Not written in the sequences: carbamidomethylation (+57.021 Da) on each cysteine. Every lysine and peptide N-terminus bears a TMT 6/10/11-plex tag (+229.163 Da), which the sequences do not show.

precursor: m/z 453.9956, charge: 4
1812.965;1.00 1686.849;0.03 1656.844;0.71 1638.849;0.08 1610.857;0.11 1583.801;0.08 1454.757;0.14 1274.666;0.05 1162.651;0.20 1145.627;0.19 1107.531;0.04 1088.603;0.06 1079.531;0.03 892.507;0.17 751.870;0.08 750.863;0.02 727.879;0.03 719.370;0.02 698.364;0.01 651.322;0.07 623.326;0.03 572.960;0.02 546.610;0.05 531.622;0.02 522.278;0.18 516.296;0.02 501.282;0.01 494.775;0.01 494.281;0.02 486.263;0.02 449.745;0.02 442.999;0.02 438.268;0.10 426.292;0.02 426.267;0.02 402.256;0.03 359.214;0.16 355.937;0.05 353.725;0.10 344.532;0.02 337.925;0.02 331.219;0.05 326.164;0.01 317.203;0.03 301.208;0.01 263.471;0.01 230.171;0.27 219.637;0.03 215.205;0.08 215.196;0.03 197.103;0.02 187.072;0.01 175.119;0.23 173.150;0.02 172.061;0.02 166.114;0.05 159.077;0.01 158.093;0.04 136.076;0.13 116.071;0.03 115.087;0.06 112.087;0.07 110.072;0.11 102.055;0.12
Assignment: EYEGGRGESSKR
How sure: very strong, 99%
Formula: C70[13C]8H127N21[15N]2O26
Monoisotopic mass: 1811.9532 Da
Precursor error: +0.1 ppm
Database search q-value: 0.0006
Organism: Homo sapiens
Residues the ladder does not order: G4-R6, G7-E8, S9-K11
Peak identities:
102.055	Imm-E
112.087	Imm-R-17
136.076	Imm-Y
158.093	y1-17
175.119	y1
230.171	intact tag
331.219	a1
353.725	y4^2
359.214	b1
449.745	prec-17^4
494.281	a2
516.296	y7-17^2
522.278	b2
623.326	a3
651.322	b3
719.370	y11-17^2
727.879	y11^2
892.507	y6
1079.531	a8
1088.603	y8-17
1107.531	b8
1145.627	y9-17
1162.651	y9
1274.666	y10-17
1454.757	y11
1610.857	a11
1638.849	b11
1812.965	prec

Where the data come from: Sample species: Homo sapiens. Sample details: strain: iPSC line with NKX2-1 GFP and SFTPC tdTomato reporters; material: iPSC-derived alveolar epithelial type 2 cells; genotype: doxycycline-inducible KRAS G12D in AAVS1; extract: whole proteome; tmt mix: doxycycline vs vehicle. Digestion enzyme: trypsin. Measurements were performed with Q Exactive HF-X as the instrument. The software merged each recognised isotope cluster into one peak at charge 1.